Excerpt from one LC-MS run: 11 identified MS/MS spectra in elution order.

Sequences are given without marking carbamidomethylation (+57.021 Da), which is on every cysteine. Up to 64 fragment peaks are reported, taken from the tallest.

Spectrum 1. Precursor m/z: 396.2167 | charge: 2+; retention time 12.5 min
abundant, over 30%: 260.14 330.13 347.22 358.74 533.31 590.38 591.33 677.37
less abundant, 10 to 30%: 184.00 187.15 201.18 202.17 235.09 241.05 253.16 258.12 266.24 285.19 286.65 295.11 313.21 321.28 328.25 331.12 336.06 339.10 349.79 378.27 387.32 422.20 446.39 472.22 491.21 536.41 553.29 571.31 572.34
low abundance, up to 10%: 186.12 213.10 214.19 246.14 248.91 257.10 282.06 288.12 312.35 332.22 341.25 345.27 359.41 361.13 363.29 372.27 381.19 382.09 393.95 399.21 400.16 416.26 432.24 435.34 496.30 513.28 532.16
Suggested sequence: GGSGSVSLK, 0.99
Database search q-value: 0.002 | Protein: DNA polymerase alpha subunit B (Pola2, P33611) | Residues: 186-194
Ions assigned: y2 260.14, y3 347.22, y4 446.39, y5 533.31, y6 590.38, y7 677.37, b7 532.16, y6-H2O 572.34, b3-H2O 184.00, b4-H2O 241.05, p-H2O^2+ 387.32, y6 isotope 591.33

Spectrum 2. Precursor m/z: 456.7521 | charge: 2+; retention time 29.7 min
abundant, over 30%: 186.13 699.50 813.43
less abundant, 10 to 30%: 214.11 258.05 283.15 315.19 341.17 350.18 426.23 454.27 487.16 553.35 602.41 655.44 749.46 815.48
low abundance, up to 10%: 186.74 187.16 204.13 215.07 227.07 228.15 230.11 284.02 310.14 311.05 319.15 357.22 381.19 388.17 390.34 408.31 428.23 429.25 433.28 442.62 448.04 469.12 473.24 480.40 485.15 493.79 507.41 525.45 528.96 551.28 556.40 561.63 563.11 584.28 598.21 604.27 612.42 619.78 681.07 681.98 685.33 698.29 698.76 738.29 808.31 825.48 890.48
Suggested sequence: PCVQLPAK, 0.90
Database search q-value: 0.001 | Protein: N-alpha-acetyltransferase 16, NatA auxiliary subunit (Naa16, Q9DBB4) | Residues: 2-9
Ions assigned: y3 315.19, y4 428.23, y5 556.40, y6 655.44, y7 815.48, b2 258.05, b3 357.22, b4 485.15, b5 598.21, a2 230.11

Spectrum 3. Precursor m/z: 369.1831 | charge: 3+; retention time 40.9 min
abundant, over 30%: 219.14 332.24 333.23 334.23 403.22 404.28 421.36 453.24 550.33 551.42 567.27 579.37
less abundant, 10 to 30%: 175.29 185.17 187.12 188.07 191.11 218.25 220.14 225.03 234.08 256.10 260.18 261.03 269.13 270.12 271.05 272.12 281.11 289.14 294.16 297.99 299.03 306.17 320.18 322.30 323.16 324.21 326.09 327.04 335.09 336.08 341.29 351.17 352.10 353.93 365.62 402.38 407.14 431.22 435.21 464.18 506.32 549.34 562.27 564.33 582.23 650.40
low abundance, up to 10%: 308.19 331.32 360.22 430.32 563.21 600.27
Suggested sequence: DMESHVFLK, 0.90
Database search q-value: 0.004 | Protein: Mediator of RNA polymerase II transcription subunit 15 (Med15, Q924H2) | Residues: 40-48
Ions assigned: y2 260.18, y3 407.14, y4 506.32, y5^2+ 322.30, y7^2+ 430.32, b5 600.27, a2 219.14

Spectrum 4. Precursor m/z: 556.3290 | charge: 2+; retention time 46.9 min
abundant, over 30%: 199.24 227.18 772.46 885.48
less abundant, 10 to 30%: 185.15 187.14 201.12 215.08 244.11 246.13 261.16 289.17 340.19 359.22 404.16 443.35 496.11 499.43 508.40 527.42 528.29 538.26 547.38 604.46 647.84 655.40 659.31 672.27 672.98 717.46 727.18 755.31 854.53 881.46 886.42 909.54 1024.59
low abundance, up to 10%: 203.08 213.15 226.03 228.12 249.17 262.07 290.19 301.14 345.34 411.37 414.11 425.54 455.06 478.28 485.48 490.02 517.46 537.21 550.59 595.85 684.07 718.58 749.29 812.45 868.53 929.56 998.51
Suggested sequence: LILLYHPDK, 0.99
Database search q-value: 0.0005 | Protein: DnaJ homolog subfamily C member 24 (Dnajc24, Q91ZF0) | Residues: 33-41
Ions assigned: y3 359.22, y4 496.11, y5 659.31, y6 772.46, y7 885.48, y7^2+ 443.35, y8 998.51, b2 227.18, b3 340.19, y2-H2O 244.11, y4-H2O 478.28, a2 199.24, p-H2O^2+ 547.38, y7 isotope 886.42

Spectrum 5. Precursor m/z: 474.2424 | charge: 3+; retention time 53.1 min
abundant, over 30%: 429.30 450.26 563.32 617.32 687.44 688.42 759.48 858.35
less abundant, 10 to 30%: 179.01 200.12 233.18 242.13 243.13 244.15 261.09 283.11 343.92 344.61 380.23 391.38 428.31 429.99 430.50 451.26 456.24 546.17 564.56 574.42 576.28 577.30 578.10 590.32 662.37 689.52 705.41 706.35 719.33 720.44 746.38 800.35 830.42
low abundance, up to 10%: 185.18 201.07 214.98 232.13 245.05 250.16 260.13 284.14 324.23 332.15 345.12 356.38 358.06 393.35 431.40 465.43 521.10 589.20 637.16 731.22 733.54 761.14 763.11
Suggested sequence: RDCGGAAAVLGAFR, 0.99
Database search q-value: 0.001 | Protein: Probable aminopeptidase NPEPL1 (Npepl1, Q6NSR8) | Residues: 282-295
Ions assigned: y3 393.35, y4 450.26, y5 563.32, y6 662.37, y7 733.54, b5 546.17, b6 617.32, b7^2+ 344.61, b8 759.48, b8^2+ 380.23, b9 858.35, a2 244.15, a6 589.20, y4 isotope 451.26

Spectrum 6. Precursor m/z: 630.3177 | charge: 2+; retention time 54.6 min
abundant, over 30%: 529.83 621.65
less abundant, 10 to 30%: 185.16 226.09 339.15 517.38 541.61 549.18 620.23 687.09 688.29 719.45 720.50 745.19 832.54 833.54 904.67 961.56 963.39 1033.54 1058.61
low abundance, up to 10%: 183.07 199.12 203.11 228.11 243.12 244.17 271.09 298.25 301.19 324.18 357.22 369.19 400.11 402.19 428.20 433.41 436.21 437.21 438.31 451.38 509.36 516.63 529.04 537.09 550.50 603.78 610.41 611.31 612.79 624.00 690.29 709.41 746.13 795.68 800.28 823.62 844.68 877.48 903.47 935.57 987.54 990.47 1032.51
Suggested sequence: SDPGALVALCEK, 0.99
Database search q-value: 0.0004 | Protein: Chromosome transmission fidelity protein 18 homolog (Chtf18, Q8BIW9) | Residues: 527-538
Ions assigned: y3 436.21, y4 549.18, y5 620.23, y6 719.45, y7 832.54, y8 903.47, b2 203.11, b4 357.22, b5 428.20, b2-H2O 185.16, b4-H2O 339.15, a5 400.11, p-H2O^2+ 621.65

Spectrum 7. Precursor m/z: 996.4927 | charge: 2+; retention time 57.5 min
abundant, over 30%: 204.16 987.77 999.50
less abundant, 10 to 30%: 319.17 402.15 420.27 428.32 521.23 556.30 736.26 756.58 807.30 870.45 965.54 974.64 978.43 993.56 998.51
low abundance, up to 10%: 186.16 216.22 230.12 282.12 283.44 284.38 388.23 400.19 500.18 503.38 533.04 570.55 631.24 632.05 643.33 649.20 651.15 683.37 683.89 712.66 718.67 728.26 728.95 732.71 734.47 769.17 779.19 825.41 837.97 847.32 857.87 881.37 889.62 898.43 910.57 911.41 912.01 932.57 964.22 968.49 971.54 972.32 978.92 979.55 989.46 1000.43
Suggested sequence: RSALQSINEWASQTTDGK, 0.99
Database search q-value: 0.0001 | Protein: Serpin H1 (Serpinh1, P19324) | Residues: 166-183
Ions assigned: y2 204.16, y3 319.17, y4 420.27, y5 521.23, y6 649.20, y7 736.26, y8 807.30, y9 993.56, b4 428.32, b5 556.30, b6 643.33, b7 756.58, b8 870.45, b9 999.50, y2-H2O 186.16, y4-H2O 402.15, y6-H2O 631.24, a2 216.22, a4 400.19, a9 971.54, p-H2O^2+ 987.77, b9 isotope 1000.43

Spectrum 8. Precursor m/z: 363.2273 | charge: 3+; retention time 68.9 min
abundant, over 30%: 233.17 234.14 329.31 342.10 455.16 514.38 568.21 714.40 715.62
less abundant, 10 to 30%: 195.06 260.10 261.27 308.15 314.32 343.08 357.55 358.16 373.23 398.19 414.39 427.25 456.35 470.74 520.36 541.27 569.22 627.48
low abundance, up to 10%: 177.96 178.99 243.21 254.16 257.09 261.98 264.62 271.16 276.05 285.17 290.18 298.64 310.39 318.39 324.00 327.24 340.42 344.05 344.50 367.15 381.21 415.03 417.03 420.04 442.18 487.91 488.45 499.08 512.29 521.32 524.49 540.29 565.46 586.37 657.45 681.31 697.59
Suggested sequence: LFIGHFLLK, 0.99
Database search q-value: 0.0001 | Protein: Nucleolar MIF4G domain-containing protein 1 (Nom1, Q3UFM5) | Residues: 813-821
Ions assigned: y2 260.10, y3 373.23, y4 520.36, y5 657.45, y5^2+ 329.31, y6 714.40, y7^2+ 414.39, y8^2+ 487.91, b5 568.21, b7^2+ 415.03, a2 233.17, b6^2+ or y6^2+ 358.16, y4 isotope 521.32

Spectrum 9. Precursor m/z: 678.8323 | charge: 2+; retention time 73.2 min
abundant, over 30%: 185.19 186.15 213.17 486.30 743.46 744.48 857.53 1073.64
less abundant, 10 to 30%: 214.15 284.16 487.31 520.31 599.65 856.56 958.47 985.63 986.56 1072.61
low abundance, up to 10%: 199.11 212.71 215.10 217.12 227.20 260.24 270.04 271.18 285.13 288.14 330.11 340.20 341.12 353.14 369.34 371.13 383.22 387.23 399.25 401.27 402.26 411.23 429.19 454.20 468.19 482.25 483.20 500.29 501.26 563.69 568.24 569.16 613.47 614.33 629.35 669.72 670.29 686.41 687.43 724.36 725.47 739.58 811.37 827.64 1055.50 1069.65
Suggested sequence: WTGRGEGGHMIR, 0.90
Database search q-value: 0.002 | Protein: Uncharacterized protein (Gm9978, Q8C4R4) | Residues: 23-34
Ions assigned: y5 613.47, y8 856.56, b2 288.14, b7 744.48, a2 260.24

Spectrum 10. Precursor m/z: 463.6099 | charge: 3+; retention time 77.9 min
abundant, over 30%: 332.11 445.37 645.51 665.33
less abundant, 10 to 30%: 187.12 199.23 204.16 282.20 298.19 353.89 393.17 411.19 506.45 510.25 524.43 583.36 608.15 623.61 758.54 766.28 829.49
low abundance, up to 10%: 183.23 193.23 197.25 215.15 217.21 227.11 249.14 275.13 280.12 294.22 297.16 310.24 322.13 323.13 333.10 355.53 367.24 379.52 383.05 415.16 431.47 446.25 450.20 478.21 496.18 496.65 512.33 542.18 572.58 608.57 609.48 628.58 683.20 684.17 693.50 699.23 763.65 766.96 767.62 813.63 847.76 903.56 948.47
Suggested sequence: IPVTIVTGYLGAGK, 0.99
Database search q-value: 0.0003 | Protein: Zinc-regulated GTPase metalloprotein activator 1 (Zng1, Q8VEH6) | Residues: 40-53
Ions assigned: y2 204.16, y3 275.13, y4 332.11, y5 445.37, y6 608.15, y7 665.33, y8 766.28, b3 310.24, b4 411.19, b5 524.43, b6 623.61, y2-NH3 187.12, b4-H2O 393.17, b7-H2O^2+ 353.89, a2 183.23, a3 282.20, y5 isotope 446.25

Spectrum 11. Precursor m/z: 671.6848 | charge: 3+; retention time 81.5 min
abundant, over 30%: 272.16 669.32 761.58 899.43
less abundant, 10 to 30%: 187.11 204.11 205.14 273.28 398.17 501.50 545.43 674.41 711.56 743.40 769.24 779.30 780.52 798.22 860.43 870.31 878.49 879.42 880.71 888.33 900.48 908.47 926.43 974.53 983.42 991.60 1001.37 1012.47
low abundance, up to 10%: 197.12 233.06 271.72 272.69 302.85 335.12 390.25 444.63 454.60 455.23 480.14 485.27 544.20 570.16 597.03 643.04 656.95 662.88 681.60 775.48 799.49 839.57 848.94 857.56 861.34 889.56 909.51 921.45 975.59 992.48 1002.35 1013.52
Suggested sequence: LPQQMLQSLNVSEELQR, 0.99
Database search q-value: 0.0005 | Protein: Cullin-7 (Cul7, Q8VE73) | Residues: 1279-1295
Ions assigned: y4 545.43, y5 674.41, y6 761.58, y7 860.43, y8 974.53, b6 711.56, b7 839.57, b8 926.43, b14^2+ 799.49, y6-H2O 743.40, y11-H2O^2+ 643.04, y7 isotope 861.34, y8 isotope 975.59

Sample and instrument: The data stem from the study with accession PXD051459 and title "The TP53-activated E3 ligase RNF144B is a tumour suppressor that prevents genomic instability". Sample origin: Mus musculus. Sample details: material: oncogene-expressing (E1A, HRas G12V) mouse embryonic fibroblasts; genotype: control shRNA (Renilla); medium: DMEM with 10% FBS. Proteins were cut into peptides with trypsin. Instrument: Orbitrap Eclipse (fragmentation by HCD). MS2 resolution: low (0.5 m/z tolerance).